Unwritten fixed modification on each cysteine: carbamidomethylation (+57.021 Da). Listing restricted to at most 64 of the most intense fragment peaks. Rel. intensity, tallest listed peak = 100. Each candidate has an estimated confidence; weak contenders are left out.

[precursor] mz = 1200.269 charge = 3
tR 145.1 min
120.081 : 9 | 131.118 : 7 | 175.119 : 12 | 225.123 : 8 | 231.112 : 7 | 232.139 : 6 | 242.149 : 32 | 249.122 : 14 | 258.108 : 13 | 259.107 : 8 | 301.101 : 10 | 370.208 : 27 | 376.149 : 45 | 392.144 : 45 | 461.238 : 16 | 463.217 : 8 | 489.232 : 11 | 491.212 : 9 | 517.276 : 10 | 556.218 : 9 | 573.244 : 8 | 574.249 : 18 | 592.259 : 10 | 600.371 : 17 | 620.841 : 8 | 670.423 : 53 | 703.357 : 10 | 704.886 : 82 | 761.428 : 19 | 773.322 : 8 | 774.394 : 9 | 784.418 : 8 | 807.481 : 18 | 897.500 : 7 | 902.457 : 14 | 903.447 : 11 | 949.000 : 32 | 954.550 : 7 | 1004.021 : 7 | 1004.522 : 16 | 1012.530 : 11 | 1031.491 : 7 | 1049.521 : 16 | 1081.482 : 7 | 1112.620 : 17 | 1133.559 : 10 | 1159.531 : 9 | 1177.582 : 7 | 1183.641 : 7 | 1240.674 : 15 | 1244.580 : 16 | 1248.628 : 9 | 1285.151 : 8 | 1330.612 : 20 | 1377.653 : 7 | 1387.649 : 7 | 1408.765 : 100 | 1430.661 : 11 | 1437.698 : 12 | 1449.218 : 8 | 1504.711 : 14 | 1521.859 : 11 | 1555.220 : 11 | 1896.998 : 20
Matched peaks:
- 175.119: y1
- 670.423: y6
- 807.481: y7
- 954.550: y8
- 1112.620: y10
- 1240.674: y12
- 620.841: y12^2+
- 1408.765: y14
- 704.886: y14^2+
- 1521.859: y15
- 761.428: y15^2+
- 1896.998: y18
- 949.000: y18^2+
- 242.149: b2
- 370.208: b3
- 517.276: b4
- 703.357: b5
- 774.394: b6
- 1031.491: b8
- 1004.021: y19-18^2+
- 1004.522: y19-17^2+
- 225.123: b2-17
- 1504.711: b27-18^2+
- 231.112: internal TF-18
- 249.122: internal TF
- 258.108: internal EQ
- 376.149: internal PYD
- 489.232: internal PYDI
- 120.081: imm(F)
Interpretation: LQQFWAEQGCNIVQPYDIPAGAGTFHPATLLR, 99%
Modifications: only the fixed ones
Formula: C164H244N44O46S
Calculated mass: 3597.7827 Da
Cleavages seen: 15 of 31
Precursor neutral mass: 3597.785 Da
Stretches of unproven order: L1-Q2, E7-Q8, G9-Q14, P15-D17, P19-A20, G21-A22, G23-T24, P27-L31

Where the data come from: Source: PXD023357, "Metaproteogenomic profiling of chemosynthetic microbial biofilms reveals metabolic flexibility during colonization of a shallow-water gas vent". Proteins extracted in Laemmli buffer with DTT, sonication, 95 °C, then urea; SDS-PAGE in-gel tryptic digest; label-free nanoLC-MS/MS on C18 with Q Exactive HF, data-dependent top-20 HCD; X!Tandem search against metagenomes. Conditions of this sample: organism: microbial mat metagenome (Epsilon- and Gammaproteobacteria); material: filamentous microbial biofilm; setting: shallow-water marine gas vent, about 3 m depth; extract: total protein, Laemmli buffer and urea, in-gel trypsin digest; method: label-free nanoLC-MS/MS, C18, Q Exactive HF, data-dependent acquisition. Peptides were produced with trypsin as the protease.